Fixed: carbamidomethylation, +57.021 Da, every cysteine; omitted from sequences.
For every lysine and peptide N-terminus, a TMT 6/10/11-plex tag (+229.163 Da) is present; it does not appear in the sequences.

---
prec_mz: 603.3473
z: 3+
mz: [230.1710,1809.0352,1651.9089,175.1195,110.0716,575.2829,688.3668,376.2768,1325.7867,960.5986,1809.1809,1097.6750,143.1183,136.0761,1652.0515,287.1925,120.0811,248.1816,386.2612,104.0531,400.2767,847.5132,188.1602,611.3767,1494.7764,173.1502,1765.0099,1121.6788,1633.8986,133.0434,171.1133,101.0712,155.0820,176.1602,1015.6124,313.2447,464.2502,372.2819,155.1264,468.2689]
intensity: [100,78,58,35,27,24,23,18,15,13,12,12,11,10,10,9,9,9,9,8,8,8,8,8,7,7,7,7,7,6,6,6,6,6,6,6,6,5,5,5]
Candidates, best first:
  GCQLMATATLKR (strong)
Mods: only the fixed ones; Molecular formula: C71[13C]8H140N20[15N]2O21S2; Calculated mass: 1807.0214 Da; Mass error: -0.7 ppm; Share of listed intensity explained: 35%; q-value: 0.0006; From protein: Serine/threonine-protein kinase MRCK beta (CDC42BPB, Q9Y5S2); Protein positions: 1327-1338; Neutral mass: 1807.020 Da; Order not shown by the fragments: C2-Q3, M5-K11
Annotation:
101.0712	immonium Q
104.0531	immonium M
133.0434	immonium C(cam)
175.1195	y1
230.1710	cleaved tag
287.1925	b1
400.2767	y5-H2O²⁺
575.2829	b3
688.3668	b4

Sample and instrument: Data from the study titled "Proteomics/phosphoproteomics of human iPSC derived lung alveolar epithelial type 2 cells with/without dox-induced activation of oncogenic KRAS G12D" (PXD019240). The sample was taken from Homo sapiens. Sample details: strain: iPSC line with NKX2-1 GFP and SFTPC tdTomato reporters; material: iPSC-derived alveolar epithelial type 2 cells; genotype: doxycycline-inducible KRAS G12D in AAVS1; extract: whole proteome; tmt mix: doxycycline vs vehicle. The protein sample was treated with trypsin for digestion. The instrument used was Q Exactive HF-X. Fragments with a clear isotope pattern were recalculated as singly charged ions.